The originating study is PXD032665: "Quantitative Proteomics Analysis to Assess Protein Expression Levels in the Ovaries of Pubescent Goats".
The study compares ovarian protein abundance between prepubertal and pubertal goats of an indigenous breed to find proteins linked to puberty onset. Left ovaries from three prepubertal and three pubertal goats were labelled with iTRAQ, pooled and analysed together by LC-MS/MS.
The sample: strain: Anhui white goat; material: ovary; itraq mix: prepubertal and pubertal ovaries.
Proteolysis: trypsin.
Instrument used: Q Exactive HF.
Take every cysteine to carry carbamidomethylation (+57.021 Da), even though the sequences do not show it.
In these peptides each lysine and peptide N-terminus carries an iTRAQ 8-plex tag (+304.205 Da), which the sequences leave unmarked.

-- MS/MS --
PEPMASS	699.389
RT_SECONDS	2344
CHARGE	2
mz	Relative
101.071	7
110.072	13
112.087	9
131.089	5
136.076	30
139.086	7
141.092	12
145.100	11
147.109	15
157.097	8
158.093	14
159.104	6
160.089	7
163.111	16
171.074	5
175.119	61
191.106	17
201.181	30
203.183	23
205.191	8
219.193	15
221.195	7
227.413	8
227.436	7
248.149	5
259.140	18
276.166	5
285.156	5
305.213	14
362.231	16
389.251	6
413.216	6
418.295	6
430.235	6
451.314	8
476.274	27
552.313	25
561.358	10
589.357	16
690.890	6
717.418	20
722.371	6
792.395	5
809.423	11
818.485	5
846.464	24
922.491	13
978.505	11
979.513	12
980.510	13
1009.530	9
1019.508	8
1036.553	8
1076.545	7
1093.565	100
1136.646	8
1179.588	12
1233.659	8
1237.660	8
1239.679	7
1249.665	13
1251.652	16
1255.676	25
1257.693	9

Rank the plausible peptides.
GNLQEYLTR, 99%

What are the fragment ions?
101.071 immonium Q; 112.087 immonium R-NH3; 136.076 immonium Y; 158.093 y1-NH3; 175.119 y1; 259.140 y2-NH3; 276.166 y2; 305.213 whole tag; 362.231 b1; 389.251 y3; 476.274 b2; 552.313 y4; 561.358 a3; 589.357 b3; 717.418 b4; 792.395 y6-NH3; 809.423 y6; 846.464 b5; 922.491 y7; 1009.530 b6; 1019.508 y8-NH3; 1036.553 y8